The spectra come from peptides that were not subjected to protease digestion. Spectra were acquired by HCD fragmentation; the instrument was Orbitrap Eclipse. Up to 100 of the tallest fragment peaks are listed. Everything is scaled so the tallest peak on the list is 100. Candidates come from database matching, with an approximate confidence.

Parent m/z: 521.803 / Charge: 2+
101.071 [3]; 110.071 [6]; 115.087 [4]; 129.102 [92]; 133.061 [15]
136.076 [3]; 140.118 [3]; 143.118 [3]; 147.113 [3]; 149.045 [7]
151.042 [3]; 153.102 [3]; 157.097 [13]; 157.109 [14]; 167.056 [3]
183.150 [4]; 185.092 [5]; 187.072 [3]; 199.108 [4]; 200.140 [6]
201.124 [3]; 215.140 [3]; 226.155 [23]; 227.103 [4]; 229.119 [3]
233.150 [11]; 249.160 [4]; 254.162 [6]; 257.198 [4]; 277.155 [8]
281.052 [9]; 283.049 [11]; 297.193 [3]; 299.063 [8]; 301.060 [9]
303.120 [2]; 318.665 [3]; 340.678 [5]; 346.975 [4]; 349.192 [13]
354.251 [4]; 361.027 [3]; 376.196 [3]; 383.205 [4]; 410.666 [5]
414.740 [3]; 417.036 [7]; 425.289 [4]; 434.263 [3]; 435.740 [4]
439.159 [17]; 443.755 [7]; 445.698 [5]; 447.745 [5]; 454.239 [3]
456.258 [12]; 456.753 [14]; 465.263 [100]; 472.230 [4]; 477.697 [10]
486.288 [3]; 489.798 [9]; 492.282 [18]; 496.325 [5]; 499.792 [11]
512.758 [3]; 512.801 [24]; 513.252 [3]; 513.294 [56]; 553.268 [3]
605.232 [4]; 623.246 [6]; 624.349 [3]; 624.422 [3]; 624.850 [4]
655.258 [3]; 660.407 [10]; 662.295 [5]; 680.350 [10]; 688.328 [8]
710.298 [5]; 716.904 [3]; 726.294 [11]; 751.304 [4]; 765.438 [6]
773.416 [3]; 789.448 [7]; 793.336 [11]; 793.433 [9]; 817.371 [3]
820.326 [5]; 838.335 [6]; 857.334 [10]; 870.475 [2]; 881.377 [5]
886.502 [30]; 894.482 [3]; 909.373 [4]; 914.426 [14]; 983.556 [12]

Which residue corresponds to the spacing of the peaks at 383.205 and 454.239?
A difference of 71.034 is observed; it matches alanine (A), residue mass 71.037.

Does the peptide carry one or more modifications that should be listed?
None to report.

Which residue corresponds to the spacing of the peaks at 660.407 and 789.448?
Here the gap is 129.041, a match for glutamate (E) with its residue mass of 129.043.

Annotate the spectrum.
215.14 → y2-H2O
233.15 → y2
254.16 → b2
340.68 → b6-NH3++
349.19 → b6++
383.21 → b3
443.76 → y8++
447.75 → b8-NH3++
454.24 → b4
456.26 → b8++
512.80 → precursor-H2O++
513.29 → precursor-NH3++
660.41 → y6
680.35 → b6-NH3
789.45 → y7
793.43 → b7-NH3
886.50 → y8
894.48 → b8-NH3

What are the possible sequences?
RPEASRITL
Probability correct: 0.99